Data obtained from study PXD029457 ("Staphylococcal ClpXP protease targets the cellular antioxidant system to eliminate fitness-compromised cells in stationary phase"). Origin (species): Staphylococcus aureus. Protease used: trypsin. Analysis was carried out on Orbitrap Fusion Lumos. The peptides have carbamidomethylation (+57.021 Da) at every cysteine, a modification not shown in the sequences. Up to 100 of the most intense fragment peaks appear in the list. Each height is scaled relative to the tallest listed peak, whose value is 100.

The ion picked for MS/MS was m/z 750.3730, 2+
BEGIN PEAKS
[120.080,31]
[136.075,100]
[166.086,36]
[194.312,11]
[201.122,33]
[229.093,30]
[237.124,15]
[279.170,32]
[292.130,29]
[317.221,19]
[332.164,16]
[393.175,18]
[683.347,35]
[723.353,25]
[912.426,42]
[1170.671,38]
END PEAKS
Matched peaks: 166.086 is y1+; 279.170 is y2+; 229.093 is b2+; 683.347 is b7-NH3+; 912.426 is b9-H2O+; 201.122 is int(SL); 292.130 is int(YQ); 393.175 is int(TYQ); 120.080 is F immonium; 136.075 is Y immonium
Sequence: NNTGSLIETYQIF 90%
Modified residues: none
Formula: C67H102N16O23
Monoisotopic mass: 1498.7304 Da
Precursor error: +0.7 ppm
Cleavages seen: 3 of 12
Measured neutral mass: 1498.731 Da
Order not fixed by the main ion series: T3-Q11